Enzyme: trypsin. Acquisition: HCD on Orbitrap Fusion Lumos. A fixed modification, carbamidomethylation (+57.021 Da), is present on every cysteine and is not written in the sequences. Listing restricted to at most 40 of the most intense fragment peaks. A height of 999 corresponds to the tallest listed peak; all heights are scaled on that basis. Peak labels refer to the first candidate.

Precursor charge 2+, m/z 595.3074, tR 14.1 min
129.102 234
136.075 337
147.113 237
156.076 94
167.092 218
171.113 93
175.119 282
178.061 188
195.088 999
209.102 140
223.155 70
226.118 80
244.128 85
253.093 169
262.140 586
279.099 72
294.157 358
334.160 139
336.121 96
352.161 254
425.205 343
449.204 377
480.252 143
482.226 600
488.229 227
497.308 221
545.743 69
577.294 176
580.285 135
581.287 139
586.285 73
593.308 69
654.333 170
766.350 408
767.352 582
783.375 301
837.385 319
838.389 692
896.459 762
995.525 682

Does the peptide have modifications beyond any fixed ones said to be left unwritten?
No.

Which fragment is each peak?
a2+ 167.092
y1+ 175.119
b2+ 195.088
b3+ 294.157
y5+ 654.333
y6-NH3+ 766.350
y6+ 783.375
y7+ 896.459
y8+ 995.525

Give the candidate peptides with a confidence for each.
- GHVLENHVER, 99%